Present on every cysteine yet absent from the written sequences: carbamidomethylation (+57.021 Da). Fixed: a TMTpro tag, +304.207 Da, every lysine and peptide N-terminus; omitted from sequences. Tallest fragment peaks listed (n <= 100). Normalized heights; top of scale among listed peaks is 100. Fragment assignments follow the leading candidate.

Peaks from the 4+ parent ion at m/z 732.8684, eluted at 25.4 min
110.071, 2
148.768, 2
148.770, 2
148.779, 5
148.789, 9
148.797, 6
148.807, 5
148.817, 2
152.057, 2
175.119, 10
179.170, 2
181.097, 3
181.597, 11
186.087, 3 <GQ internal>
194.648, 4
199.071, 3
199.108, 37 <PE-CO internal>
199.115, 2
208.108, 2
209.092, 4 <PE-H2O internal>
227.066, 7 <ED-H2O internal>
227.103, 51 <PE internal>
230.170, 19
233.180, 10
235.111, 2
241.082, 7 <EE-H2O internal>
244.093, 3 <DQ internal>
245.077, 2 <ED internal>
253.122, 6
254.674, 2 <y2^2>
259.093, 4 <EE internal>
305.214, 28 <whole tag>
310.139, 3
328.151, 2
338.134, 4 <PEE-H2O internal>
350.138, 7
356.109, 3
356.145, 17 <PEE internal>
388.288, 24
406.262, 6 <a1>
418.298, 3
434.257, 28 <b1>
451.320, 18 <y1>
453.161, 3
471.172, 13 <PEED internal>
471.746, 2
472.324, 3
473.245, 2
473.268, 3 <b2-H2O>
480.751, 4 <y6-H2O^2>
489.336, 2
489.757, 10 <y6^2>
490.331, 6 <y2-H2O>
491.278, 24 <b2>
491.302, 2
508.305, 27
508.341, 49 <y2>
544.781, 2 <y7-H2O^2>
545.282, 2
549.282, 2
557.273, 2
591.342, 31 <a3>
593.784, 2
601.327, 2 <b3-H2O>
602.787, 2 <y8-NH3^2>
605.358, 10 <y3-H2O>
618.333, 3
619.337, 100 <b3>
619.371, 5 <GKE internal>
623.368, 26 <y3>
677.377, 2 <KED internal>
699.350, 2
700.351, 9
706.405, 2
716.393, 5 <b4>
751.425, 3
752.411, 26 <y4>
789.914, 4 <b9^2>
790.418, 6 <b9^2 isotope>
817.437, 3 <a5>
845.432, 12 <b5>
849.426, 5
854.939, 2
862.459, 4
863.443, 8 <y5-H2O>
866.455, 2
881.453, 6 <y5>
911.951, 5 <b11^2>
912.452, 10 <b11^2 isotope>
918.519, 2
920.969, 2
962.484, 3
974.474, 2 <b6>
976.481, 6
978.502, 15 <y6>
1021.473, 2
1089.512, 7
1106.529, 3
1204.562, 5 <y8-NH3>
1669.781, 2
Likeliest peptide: EGQPEEDGKEDQPEEDGK 0.99
Chemical formula: C104[13C]21H197N25[15N]6O48
Precursor error: -0.3 ppm
Bond coverage: 14 of 17
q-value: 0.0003
Protein: High mobility group nucleosome-binding domain-containing protein 5 (Hmgn5, Q9JL35)
Protein positions: 309-326
Taxon: Mus musculus
Precursor neutral mass: 2927.444 Da
Order not fixed by the main ion series: D7-K9, E10-D11

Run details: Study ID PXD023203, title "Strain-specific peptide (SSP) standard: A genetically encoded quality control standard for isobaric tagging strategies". The sample was obtained from Mus musculus. Experimental condition: material: liver; mixed channels: liver from 8 mouse strains (129S1/SvImJ, A/J, C57BL/6J, CAST/EiJ, NOD/ShiLtJ, NZO/HlLtJ, PWK/PhJ, WSB/EiJ). The protein sample was treated with trypsin for digestion. The instrument in this experiment was Orbitrap Eclipse; ions were fragmented by HCD.